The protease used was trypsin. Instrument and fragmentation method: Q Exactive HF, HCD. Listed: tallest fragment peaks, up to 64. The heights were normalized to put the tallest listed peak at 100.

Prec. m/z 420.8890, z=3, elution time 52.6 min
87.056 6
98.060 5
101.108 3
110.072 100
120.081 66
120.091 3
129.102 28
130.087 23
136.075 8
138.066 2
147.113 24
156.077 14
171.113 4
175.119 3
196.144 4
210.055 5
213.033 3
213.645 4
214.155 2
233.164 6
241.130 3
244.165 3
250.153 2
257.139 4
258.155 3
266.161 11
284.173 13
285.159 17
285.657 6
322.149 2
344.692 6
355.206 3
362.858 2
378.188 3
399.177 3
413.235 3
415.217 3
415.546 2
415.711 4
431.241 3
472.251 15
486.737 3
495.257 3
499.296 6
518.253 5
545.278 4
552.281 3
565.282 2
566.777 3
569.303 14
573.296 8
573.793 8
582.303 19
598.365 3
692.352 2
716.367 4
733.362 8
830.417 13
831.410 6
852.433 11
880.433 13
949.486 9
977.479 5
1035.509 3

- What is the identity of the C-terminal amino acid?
  That is lysine (K).

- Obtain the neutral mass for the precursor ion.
  1259.645 Da, from (m/z − 1.00728) × 3.

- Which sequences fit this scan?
  PTRVDFNFHK
How sure: secure, 99%
Also possible: none in contention

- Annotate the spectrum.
  immonium N (87.056), immonium K (101.108), immonium H (110.072), immonium F (120.081), y1-H2O+ (129.102), y1-NH3+ (130.087), y1+ (147.113), a2+ (171.113), internal-TR (258.155), y2-H2O+ (266.161), y2+ (284.173), b5++ (285.159), b3+ (355.206), internal-NFH (399.177), p-NH3+++ (415.217), b7++ (415.711), y3+ (431.241), internal-TRVD (472.251), y4+ (545.278), b5-NH3+ (552.281), b5+ (569.303), y9-H2O++ (573.296), y9-NH3++ (573.793), y9++ (582.303), y5+ (692.352), b6+ (716.367), b7+ (830.417), a8+ (949.486), b8+ (977.479)

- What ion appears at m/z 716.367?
  Identity of m/z 716.367: b6+ - the first 6 residues (PTRVDF), charge 1+.

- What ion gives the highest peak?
  The signal at m/z 110.072 corresponds to immonium H, namely the immonium ion of histidine.

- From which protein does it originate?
  Galectin (lec-5, G5EFI4, Caenorhabditis elegans), residues 66 to 75.